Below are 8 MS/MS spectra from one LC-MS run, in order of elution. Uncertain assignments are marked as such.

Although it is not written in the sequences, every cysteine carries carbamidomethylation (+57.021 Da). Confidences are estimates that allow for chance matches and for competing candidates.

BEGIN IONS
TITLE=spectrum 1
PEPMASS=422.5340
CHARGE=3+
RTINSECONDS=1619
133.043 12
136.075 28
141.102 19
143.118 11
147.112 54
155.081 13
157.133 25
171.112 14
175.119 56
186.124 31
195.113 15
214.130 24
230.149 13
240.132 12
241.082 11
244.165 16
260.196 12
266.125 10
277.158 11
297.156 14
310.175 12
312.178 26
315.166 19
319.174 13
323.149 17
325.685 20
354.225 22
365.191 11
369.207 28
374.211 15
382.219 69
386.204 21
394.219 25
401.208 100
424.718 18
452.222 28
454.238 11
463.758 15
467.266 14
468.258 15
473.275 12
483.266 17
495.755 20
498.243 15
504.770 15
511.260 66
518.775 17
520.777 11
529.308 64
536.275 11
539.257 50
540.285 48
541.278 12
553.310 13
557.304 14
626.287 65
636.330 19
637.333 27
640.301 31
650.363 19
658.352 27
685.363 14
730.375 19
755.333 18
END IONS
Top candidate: RGPAEESSSW(+3.99)R, 0.90
Monoisotopic mass: 1264.5796 Da; Explained intensity: 30%; Residues whose order the peaks leave open: R1-G2, P3-A4
Peak identities:
y1 175.119
b2 214.130
a4 354.225
y2 365.191
b4 382.219
y3 452.222
a5 483.266
b5 511.260
y4 539.257
y5 626.287
b6 640.301
y6 755.333

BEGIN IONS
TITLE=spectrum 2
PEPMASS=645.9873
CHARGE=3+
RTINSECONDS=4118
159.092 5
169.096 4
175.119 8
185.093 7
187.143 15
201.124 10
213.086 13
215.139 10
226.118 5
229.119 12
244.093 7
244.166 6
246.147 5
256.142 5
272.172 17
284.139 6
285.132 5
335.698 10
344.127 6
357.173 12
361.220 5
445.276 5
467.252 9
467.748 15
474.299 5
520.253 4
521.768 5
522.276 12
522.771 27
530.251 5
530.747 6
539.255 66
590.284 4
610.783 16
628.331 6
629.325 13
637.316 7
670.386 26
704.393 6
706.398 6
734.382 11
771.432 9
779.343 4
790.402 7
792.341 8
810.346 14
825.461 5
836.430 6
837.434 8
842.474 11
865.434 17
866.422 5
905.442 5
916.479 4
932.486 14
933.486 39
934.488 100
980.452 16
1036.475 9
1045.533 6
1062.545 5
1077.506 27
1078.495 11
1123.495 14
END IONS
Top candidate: KGSMTMSSPWATPQLQGK picked at isotope +1, 0.85; something unlisted, 0.15
Monoisotopic mass: 1933.9390 Da; Explained intensity: 13%; Residues whose order the peaks leave open: K1-S8, P9-W10, P13-Q14, L15-Q16, G17-K18
Peak identities:
Imm-W 159.092
b2-NH3 169.096
y6 2+ 335.698
y4 445.276
y6 670.386
y7 771.432
b8-H2O 792.341
b8 810.346
y8-NH3 825.461
y8 842.474
b16 2+ 866.422

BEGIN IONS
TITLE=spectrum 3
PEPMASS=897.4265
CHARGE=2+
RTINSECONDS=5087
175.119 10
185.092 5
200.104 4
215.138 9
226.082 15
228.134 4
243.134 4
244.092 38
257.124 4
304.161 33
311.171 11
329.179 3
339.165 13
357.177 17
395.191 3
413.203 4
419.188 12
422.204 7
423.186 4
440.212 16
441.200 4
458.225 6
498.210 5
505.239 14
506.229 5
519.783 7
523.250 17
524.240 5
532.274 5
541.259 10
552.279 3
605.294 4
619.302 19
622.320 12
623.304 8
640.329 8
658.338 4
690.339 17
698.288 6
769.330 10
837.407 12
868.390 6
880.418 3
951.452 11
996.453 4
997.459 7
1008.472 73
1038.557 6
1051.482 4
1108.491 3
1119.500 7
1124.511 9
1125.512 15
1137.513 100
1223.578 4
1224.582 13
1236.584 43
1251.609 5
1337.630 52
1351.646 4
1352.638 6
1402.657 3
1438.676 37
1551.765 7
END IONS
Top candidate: ELAQQVQ(+0.98)QVAAEYCR, 0.70; ELAQQVQQ(+0.98)VAAEYCR, 0.15; something unlisted, 0.15
Positional isomers that this scan does not fully resolve.
Peak identities for the leading candidate:
y1 175.119
a2 215.138
b2 243.134
y3 498.210
b5-H2O 552.279
y5 698.288
y6 769.330
y7 868.390
y8 996.453
y9-NH3 1108.491
y9 1125.512
y10 1224.582
y11 1352.638

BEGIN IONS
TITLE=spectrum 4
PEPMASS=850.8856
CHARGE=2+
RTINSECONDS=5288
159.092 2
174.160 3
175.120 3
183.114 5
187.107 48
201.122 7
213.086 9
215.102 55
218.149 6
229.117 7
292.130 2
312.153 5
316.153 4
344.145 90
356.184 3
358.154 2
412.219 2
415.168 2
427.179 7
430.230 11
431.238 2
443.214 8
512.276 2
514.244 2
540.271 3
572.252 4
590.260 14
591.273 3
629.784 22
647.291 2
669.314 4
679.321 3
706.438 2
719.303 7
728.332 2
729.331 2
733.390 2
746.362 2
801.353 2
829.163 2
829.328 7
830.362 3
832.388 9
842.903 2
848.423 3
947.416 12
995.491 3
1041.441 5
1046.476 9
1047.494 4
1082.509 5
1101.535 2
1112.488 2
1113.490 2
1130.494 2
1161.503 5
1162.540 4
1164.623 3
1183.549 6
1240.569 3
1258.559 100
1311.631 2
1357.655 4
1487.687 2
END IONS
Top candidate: DVEVPDVDLECPDAK, 0.99
Monoisotopic mass: 1699.7611 Da; Explained intensity: 79%; Residues whose order the peaks leave open: D1-V2, P12-D13, A14-K15
Peak identities:
a2 187.107
y2-NH3 201.122
internal PD 213.086
b2 215.102
y2 218.149
internal VE 229.117
internal VPD 312.153
a3 316.153
b3 344.145
y4-H2O 412.219
internal PDVD 427.179
y4 430.230
b4 443.214
b5 540.271
y5-H2O 572.252
y5 590.260
y11 2+ 629.784
y12 2+ 679.321
y6 719.303
y7 832.388
y8 947.416
y9 1046.476
y10 1161.503
y11 1258.559

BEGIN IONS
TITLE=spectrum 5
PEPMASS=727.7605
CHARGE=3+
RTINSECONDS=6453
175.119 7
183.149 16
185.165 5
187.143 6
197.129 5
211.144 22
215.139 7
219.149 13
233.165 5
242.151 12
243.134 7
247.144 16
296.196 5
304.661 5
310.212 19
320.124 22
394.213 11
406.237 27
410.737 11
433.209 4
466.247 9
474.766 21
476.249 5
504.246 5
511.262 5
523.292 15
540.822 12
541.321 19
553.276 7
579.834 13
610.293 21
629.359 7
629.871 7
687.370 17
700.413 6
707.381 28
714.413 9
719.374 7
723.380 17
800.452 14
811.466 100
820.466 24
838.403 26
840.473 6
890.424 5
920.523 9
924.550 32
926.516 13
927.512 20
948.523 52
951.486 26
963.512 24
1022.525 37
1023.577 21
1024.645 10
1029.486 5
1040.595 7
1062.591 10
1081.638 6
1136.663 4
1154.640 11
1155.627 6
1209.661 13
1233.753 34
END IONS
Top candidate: QREPPVLQPLVLPPELSIR, 0.99
Monoisotopic mass: 2180.2681 Da; Explained intensity: 48%; Residues whose order the peaks leave open: Q1-P4, P14-I18
Peak identities:
y1 175.119
internal PL-CO 183.149
internal PV 197.129
internal PL 211.144
internal EL-CO 215.139
internal LQ 242.151
internal EL 243.134
b5 2+ 304.661
internal PVL 310.212
y7 2+ 406.237
b7 2+ 410.737
b8 2+ 474.766
b4 511.262
b9 2+ 523.292
b10 2+ 579.834
b6 707.381
y6 714.413
y7 811.466
b7 820.466
y8 924.550
b8 948.523
y11 1233.753

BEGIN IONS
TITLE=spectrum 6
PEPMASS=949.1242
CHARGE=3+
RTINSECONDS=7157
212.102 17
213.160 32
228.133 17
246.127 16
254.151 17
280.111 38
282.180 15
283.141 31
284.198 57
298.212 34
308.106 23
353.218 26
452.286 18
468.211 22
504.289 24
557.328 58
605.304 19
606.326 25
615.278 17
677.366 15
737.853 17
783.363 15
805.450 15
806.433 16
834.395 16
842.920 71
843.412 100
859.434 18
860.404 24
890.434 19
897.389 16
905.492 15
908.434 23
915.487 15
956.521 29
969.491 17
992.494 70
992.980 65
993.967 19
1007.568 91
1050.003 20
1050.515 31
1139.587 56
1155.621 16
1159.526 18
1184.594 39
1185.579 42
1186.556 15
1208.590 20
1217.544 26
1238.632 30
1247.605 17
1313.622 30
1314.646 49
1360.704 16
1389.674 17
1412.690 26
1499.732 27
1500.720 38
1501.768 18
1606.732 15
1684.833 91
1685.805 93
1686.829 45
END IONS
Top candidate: EGIEGFIN(+0.98)PAMPLCCFPEGSHVLIR picked at isotope +1, 0.85; EGIEGFINPAMPLCCFPEGSHVLIR picked at isotope +2, 0.05
The 1 Da shift has two readings: isotope or deamidation.
Monoisotopic mass: 2843.3445 Da; Explained intensity: 23%; Residues whose order the peaks leave open: E1-E4, G5-I7, P9-A10, P12-L13, C14-F16, P17-R25
Peak identities for the leading candidate:
b5-H2O 468.211
y9 2+ 504.289
b6-H2O 615.278
y12 2+ 737.853
y14 2+ 842.920
y15 2+ 908.434
y17 2+ 992.494
y9 1007.568
y18 2+ 1050.003
y21 2+ 1208.590
y14 1684.833

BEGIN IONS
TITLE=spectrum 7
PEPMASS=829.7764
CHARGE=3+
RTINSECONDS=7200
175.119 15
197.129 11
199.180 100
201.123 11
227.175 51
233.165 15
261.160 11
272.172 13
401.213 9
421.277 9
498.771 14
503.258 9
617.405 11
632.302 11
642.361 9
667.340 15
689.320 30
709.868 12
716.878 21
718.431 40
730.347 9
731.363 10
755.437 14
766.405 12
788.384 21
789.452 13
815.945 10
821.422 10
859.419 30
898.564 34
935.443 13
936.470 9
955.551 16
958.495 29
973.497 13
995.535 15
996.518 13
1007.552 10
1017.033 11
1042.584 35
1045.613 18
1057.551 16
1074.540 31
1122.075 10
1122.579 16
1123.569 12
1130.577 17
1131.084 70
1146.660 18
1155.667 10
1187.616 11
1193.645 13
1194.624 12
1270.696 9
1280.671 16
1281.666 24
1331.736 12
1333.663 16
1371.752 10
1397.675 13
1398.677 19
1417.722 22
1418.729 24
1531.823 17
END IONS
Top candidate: IILDSSEVVIHSADAFAPVAYLR picked at isotope +1, 0.90
Monoisotopic mass: 2485.3217 Da; Explained intensity: 37%; Residues whose order the peaks leave open: L3-I10, A15-F16, P18-L22
Peak identities:
y1 175.119
a2 199.180
b2 227.175
y6 718.431
y7 789.452
y9 1007.552
y21-NH3 2+ 1122.075
y10 1122.579
y21 2+ 1130.577
y21 2+ 13C 1131.084
y11 1193.645
y12 1280.671
y12 13C 1281.666
y13 1417.722
y13 13C 1418.729

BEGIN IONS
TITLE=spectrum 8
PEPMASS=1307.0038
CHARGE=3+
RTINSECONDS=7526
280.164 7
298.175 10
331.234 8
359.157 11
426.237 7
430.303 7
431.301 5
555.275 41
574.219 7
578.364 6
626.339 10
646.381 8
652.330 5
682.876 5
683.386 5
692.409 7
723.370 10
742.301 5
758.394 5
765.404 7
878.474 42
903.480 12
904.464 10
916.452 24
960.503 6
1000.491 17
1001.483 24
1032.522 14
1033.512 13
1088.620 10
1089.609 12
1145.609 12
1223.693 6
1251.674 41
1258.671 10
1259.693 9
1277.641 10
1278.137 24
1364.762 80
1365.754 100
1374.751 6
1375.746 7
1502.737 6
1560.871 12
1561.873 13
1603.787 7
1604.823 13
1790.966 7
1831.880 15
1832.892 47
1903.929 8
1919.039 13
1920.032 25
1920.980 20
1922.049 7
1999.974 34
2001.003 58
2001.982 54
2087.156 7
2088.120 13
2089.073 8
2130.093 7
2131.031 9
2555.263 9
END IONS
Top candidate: LTLLHNGEPLYIPVTQ(+0.98)EPAPMTEDLLEEQSEVLAK, 0.80; LTLLHNGEPLYIPVTQEPAPMTEDLLEEQSEVLAK picked at isotope +1, 0.10
The 1 Da shift has two readings: isotope or deamidation.
Peak identities for the leading candidate:
internal PVT-H2O 280.164
internal PVT 298.175
y3 331.234
y4 430.303
internal PMTED 574.219
b5 578.364
b11 2+ 626.339
y6 646.381
b12 2+ 682.876
b6 692.409
b8 878.474
y8 903.480
y16 2+ 916.452
b17 2+ 960.503
y18 2+ 1000.491
y9 1032.522
b10 1088.620
y10 1145.609
b11 1251.674
y11 1258.671
y23 2+ 1278.137
b12 1364.762
b12 13C 1365.754
y13 1502.737
b14 1560.871
b14 13C 1561.873
y14 1603.787
b16 1790.966
y16 1831.880
b17 1920.032
y18 1999.974
b19 2088.120
y23 2555.263

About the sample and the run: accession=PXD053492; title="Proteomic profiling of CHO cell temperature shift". The biological source of the sample is Cricetulus griseus. The sample: strain: CHO-K1 (monoclonal antibody producing); material: cells; medium: SFM-II; treatment: 37 °C (no shift). The digesting enzyme was trypsin. Run on Orbitrap Eclipse, fragmented with HCD.